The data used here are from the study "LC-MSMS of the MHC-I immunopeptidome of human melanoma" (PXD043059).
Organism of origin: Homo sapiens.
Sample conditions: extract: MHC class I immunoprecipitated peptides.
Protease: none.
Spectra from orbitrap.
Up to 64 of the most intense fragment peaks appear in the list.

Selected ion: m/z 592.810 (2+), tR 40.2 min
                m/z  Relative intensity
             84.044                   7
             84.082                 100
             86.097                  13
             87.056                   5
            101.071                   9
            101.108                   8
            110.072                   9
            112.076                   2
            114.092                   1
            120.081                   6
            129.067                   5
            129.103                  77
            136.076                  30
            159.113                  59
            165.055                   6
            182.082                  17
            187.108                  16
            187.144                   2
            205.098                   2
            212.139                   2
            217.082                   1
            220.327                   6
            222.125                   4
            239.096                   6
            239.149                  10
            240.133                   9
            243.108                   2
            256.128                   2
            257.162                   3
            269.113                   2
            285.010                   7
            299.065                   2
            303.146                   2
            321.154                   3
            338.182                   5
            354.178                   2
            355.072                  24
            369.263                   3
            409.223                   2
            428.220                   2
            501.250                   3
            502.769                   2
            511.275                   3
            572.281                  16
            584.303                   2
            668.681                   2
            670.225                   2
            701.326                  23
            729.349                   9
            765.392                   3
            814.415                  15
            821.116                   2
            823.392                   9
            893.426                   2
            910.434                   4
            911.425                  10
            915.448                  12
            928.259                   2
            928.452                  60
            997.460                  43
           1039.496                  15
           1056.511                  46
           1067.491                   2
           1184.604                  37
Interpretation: KQNLEAYRY (99%)
Modified residues: none | Chemical formula: C53H81N15O16 | Matched intensity: 56% | Cleavages seen: 8 of 8 | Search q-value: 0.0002 | From protein: Peregrin (BRPF1, P55201) | Location: 679-687 | Residues the ladder does not order: none
Fragment annotation:
m/z 84.044: immonium E-H2O
m/z 84.082: immonium K-NH3
m/z 86.097: immonium L/I
m/z 87.056: immonium N
m/z 101.071: immonium Q
m/z 101.108: a1+
m/z 136.076: immonium Y
m/z 182.082: y1+
m/z 239.149: b2-H2O+
m/z 240.133: b2-NH3+
m/z 257.162: b2+
m/z 321.154: y2-NH3+
m/z 338.182: y2+
m/z 354.178: b3-NH3+
m/z 501.250: y3+
m/z 572.281: y4+
m/z 701.326: y5+
m/z 814.415: y6+
m/z 910.434: y7-H2O+
m/z 911.425: y7-NH3+
m/z 928.452: y7+
m/z 1039.496: y8-NH3+
m/z 1056.511: y8+
m/z 1184.604: precursor+